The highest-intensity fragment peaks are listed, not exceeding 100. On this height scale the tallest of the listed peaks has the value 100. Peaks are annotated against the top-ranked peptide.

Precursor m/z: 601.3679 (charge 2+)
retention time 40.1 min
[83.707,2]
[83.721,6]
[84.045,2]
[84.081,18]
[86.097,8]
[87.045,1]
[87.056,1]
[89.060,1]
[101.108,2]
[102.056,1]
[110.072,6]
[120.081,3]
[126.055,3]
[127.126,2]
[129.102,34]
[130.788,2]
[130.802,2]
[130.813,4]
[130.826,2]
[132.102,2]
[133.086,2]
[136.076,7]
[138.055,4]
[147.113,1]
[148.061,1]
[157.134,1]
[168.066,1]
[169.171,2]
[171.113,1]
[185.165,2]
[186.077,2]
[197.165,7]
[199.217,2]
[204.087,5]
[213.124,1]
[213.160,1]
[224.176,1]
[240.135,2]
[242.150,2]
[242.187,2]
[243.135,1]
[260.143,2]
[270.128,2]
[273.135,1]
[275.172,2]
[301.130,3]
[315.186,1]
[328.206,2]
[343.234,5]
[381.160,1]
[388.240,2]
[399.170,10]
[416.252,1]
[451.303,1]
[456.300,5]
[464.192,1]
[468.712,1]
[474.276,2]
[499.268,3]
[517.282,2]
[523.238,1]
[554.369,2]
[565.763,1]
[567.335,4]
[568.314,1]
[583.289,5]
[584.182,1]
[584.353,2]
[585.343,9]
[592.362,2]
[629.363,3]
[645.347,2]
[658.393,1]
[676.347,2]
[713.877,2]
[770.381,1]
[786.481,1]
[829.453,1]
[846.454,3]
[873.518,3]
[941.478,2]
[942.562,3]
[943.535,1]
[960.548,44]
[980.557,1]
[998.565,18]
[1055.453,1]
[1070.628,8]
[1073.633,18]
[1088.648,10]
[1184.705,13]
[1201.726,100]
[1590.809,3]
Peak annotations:
Imm-E-H2O	84.045
Imm-K-NH3	84.081
Imm-L/I	86.097
a1	101.108
Imm-E	102.056
y1	132.102
b2-H2O	224.176
y2-H2O	242.150
b2	242.187
y2-NH3	243.135
b4	416.252
precursor-H2O^2	592.362
y5	658.393
y6	786.481
y7	873.518
y8	960.548
b9	1070.628
y9	1073.633
precursor	1201.726
Top hit: KISSKRLEQL
Match probability: 99%
Not ruled out: none
Calculated mass: 1200.7190 Da
Explained intensity: 47%
Bonds covered: 6 of 9
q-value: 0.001
Protein's organism: Homo sapiens
Observed mass: 1200.721 Da
Order not shown by the fragments: R6-Q9

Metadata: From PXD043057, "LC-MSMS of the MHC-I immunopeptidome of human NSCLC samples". Source organism: Homo sapiens. The sample: material: lung tumor tissue; clinical group: non-small cell lung carcinoma; extract: MHC class I immunoprecipitation (W6/32), eluted peptides. There was no protease digestion in this experiment. Acquisition was done on orbitrap.